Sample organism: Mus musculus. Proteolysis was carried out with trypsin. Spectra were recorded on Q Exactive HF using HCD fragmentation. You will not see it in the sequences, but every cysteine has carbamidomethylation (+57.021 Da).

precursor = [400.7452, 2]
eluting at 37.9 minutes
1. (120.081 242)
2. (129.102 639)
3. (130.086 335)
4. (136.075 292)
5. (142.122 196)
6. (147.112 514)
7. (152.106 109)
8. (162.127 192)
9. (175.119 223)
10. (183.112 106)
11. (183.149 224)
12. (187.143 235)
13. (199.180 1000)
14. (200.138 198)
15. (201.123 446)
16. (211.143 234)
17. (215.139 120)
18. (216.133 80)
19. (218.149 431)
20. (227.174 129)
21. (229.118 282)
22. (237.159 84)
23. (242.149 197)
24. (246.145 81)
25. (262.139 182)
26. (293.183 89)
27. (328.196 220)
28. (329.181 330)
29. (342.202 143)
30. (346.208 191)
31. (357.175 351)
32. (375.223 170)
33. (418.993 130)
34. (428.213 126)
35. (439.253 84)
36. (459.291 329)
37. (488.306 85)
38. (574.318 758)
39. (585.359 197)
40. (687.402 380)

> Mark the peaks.
147.112 y1; 218.149 y2; 346.208 y3; 459.291 y4; 574.318 y5; 687.402 y6; 227.174 b2; 342.202 b3; 129.102 y1-H2O; 130.086 y1-NH3; 200.138 y2-H2O; 201.123 y2-NH3; 328.196 y3-H2O; 329.181 y3-NH3; 199.180 a2; 229.118 internal LD; 242.149 internal LQ; 357.175 internal DLQ; 428.213 internal DLQA

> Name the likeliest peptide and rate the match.
- LLDLQAK [0.99]

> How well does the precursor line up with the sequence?
Using the theoretical m/z of 400.7475, one obtains an error of -5.6 ppm.

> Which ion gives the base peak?
The signal at m/z 199.180 corresponds to a2, namely the first 2 residues (LL), charge 1+, minus CO.

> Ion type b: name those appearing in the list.
b2 and b3.

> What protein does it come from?
Centromere protein I (Cenpi, Q8K1K4), residues 219 to 225.